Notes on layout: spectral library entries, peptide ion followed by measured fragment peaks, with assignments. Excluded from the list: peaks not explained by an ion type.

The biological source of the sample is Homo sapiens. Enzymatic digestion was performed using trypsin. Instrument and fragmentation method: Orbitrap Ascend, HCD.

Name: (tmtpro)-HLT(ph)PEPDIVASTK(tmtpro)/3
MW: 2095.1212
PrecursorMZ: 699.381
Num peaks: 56
185.092 8 int(PD-CO)
199.107 9 int(PE-CO)
209.092 3 int(PE-H2O)
213.087 47 int(PD)
227.102 20 int(PE)
305.214 8 tag ion
319.701 21 b3-H3PO4^2
324.155 4 int(PEP)
326.170 32 int(PDI)
368.227 8 b4-H3PO4^2
368.689 4 b3^2
414.278 10 a1
425.239 7 int(PDIV)
432.748 21 b5-H3PO4^2
439.182 8 int(PEPD)
442.273 37 b1
451.320 38 y1
481.275 6 b6-H3PO4^2
481.736 31 b5^2
496.275 4 int(PDIVA)
527.364 3 a2
538.788 43 b7-H3PO4^2
552.267 5 int(PEPDI)
552.367 36 y2
555.357 18 b2
567.835 5 y8^2
578.772 4 b7-H2O^2
587.777 46 b7^2
595.330 14 b8-H3PO4^2
595.831 15 b8-H3PO4^2 13C
621.388 5 y3-H2O
638.395 88 b3-H3PO4
639.399 100 y3
644.318 16 b8^2
644.865 11 b9-H3PO4^2
651.335 2 int(PEPDIV)
666.719 2 p-H3PO4^3
680.387 2 b10-H3PO4^2
680.884 3 y10^2
692.425 5 y4-H2O
693.851 7 b9^2
694.353 8 b9^2 13C
710.436 96 y4
735.446 2 b4-H3PO4
736.371 3 b3
791.495 2 y5-H2O
809.505 44 y5
864.488 20 b5-H3PO4
922.588 8 y6
934.475 4 a5
962.466 33 b5
1037.616 3 y7
1076.569 4 b7-H3PO4
1134.667 18 y8
1174.541 3 b7
1189.652 3 b8-H3PO4
Assignment confidence: high, 99%

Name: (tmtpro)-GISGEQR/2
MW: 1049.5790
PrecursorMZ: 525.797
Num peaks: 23
158.092 46 y1-NH3
175.119 100 y1
245.124 24 y4^2
305.214 13 tag ion
362.235 20 b1
415.193 19 y3-NH3
432.220 7 y3
447.326 11 a2
472.214 11 y4-NH3
475.319 41 b2
489.241 15 y4
516.791 85 p-H2O^2
517.285 14 p-NH3^2
558.261 6 y5-H2O
559.248 7 y5-NH3
562.352 43 b3
576.273 26 y5
619.372 15 b4
672.333 5 y6-NH3
689.357 18 y6
848.480 8 a6
858.459 10 b6-H2O
876.470 28 b6
Assignment confidence: fairly high, 90%

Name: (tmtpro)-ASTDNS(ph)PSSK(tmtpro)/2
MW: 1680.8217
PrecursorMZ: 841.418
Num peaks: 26
305.213 6 tag ion
348.256 3 a1
376.250 12 b1
451.319 8 y1
463.283 4 b2
520.341 1 y2-H2O
538.351 7 y2
564.332 3 b3
607.370 1 y3-H2O
625.383 2 y3
679.357 16 b4
704.424 3 y4-H2O
722.436 42 y4
791.457 5 y5-H3PO4
792.428 100 p-H3PO4^2
793.400 7 b5
832.412 8 p-H2O^2
862.421 35 b6-H3PO4
905.500 11 y6-H3PO4
1003.476 3 y6
1020.526 2 y7-H3PO4
1046.505 1 b8-H3PO4
1121.571 2 y8-H3PO4
1133.533 2 b9-H3PO4
1208.607 5 y9-H3PO4
1306.580 1 y9
Assignment confidence: high, 99%

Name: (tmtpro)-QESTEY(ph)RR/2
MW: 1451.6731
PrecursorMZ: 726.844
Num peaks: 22
157.108 2 y1-H2O
175.119 27 y1
216.042 2 imm Y(ph)
305.214 2 tag ion
405.278 2 a1
433.271 7 b1
557.221 1 y3-NH3
562.315 6 b2
574.248 9 y3
639.790 2 b7^2
649.348 2 b3
677.851 100 p-H3PO4^2
717.836 11 p-H2O^2
718.329 32 p-NH3^2
804.337 2 y5
851.440 2 a5
879.435 7 b5
891.372 6 y6
1002.401 1 y7-H2O
1020.412 2 y7
1250.571 2 a7
1278.565 13 b7
Assignment confidence: high, 98%

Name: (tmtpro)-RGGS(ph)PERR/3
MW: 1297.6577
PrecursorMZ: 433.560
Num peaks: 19
157.108 9 y1-H2O
158.092 6 y1-NH3
166.113 3 y2^2
175.119 43 y1
231.161 4 b1^2
279.161 5 y4^2
288.183 5 b3^2
313.210 4 y2-H2O
322.693 25 b4-H3PO4^2
331.219 3 y2
400.900 100 p-H3PO4^3
435.742 4 b6-H3PO4^2
443.233 2 y3-NH3
513.792 3 b7-H3PO4^2
540.287 4 y4-NH3
557.314 6 y4
558.332 3 b3-NH3
644.379 3 b4-H3PO4
740.380 2 y7-H3PO4
Assignment confidence: high, 98%